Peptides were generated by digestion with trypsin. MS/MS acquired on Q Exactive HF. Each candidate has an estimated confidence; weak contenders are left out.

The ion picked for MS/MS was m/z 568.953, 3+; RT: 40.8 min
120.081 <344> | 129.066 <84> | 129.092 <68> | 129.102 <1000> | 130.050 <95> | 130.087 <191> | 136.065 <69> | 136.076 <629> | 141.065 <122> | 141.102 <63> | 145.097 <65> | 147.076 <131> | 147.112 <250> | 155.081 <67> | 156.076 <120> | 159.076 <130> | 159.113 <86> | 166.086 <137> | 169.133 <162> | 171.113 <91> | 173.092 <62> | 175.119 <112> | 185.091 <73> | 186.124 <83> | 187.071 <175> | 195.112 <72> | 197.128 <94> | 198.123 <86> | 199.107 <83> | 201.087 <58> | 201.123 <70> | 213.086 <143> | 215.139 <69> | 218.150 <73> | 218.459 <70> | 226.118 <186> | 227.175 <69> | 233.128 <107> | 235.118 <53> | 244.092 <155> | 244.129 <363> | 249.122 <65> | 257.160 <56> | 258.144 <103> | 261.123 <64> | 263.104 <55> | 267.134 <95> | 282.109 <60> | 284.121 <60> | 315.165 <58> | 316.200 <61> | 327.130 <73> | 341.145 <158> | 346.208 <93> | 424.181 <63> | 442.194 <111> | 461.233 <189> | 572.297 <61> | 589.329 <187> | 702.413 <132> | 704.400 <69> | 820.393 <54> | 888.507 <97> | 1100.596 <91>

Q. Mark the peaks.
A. {"y1 +K": 147.112, "y3 +AQ": 346.208, "y4 +D": 461.233, "y5 +K": 589.329, "y6 +I": 702.413, "y8 +SV": 888.507, "y10 +PD": 1100.596, "b2 +YP": 261.123, "y1-H2O": 129.102, "y1-NH3": 130.087, "y2-H2O": 257.160, "y2-NH3": 258.144, "y5-NH3": 572.297, "a2": 233.128, "KDA internal": 315.165, "PQD internal": 341.145, "PQDT internal": 442.194, "Imm-Y": 136.076}

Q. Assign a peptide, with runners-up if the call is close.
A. {"YPQDTPDSVIKDAQK": "99%"}

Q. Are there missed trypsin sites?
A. After K11; 1 in total.

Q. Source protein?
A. Proteinase inhibitor, propeptide (IFM46972_07055, A0A8H3RWV7, Aspergillus udagawae), residues 24 to 38; it is shared, with other genes numbering 3.

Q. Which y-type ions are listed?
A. y1, y3, y4, y5, y6, y8 and y10.